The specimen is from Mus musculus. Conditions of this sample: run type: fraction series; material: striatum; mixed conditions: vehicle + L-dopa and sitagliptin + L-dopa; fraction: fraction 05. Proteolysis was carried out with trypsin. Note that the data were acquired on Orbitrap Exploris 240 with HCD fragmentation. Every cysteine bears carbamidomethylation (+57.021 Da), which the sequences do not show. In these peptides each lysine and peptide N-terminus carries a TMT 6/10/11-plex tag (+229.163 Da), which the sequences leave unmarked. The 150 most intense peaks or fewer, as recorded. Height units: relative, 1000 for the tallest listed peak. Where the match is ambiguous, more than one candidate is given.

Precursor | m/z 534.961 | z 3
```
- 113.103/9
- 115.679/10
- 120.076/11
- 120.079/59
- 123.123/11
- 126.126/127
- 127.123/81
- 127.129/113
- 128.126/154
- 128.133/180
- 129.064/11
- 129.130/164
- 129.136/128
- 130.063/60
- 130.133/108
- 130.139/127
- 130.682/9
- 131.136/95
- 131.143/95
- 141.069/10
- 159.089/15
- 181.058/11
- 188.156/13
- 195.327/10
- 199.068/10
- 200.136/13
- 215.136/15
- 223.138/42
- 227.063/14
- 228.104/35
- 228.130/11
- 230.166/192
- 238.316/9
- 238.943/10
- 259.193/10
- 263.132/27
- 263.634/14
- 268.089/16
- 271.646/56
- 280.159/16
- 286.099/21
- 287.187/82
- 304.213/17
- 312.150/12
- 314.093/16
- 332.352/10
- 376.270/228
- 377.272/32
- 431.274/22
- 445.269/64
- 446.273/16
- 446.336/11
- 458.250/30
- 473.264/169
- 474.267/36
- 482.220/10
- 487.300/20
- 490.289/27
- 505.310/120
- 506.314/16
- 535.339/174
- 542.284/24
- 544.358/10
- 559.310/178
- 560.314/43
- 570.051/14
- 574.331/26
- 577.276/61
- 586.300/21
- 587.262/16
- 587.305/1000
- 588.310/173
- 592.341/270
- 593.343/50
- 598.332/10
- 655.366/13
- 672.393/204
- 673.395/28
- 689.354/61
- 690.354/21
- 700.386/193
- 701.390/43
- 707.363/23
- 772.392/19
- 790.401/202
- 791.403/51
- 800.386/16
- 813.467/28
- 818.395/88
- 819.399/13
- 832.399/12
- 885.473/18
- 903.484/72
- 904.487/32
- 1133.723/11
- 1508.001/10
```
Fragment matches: y1+ = 376.270 | y2+ = 505.310 | y3+ = 592.341 | y4+ = 689.354 | y5+ = 790.401 | y6+ = 903.484 | b1+ = 287.187 | b2+ = 473.264 | b3+ = 587.305 | b4+ = 700.386 | b5+ = 813.467 | y2-H2O+ = 487.300 | y3-H2O+ = 574.331 | y5-H2O+ = 772.392 | y6-H2O+ = 885.473 | a1+ = 259.193 | a2+ = 445.269 | a3+ = 559.310 | a4+ = 672.393 | TN[-17.0265]-H2O internal = 181.058 | TN[-17.0265] internal = 199.068 | NI-CO internal = 200.136 | LT internal = 215.136 | NI internal = 228.130 | TN[-17.0265]S-H2O internal = 268.089 | TN[-17.0265]S internal = 286.099 | LTN[-17.0265] internal = 312.150 | N[-17.0265]SE internal = 314.093 | immonium W = 159.089 | cleaved tag = 230.166 | reporter = 126.126 | reporter = 127.123 | reporter = 127.129 | reporter = 128.126 | reporter = 128.133 | reporter = 129.130 | reporter = 129.136 | reporter = 130.133 | reporter = 130.139 | reporter = 131.136 | reporter = 131.143 | y1+ M+1 = 377.272 | a2+ M+1 = 446.273 | b2+ M+1 = 474.267 | y2+ M+1 = 506.314 | a3+ M+1 = 560.314 | b3+ M+1 = 588.310 | y3+ M+1 = 593.343 | a4+ M+1 = 673.395 | y4+ M+1 = 690.354 | b4+ M+1 = 701.390 | y5+ M+1 = 791.403 | y6+ M+1 = 904.487
Match: GWNILTN[-17.0265]SEK
Assignment confidence: 75%
Measured neutral mass: 1601.861 Da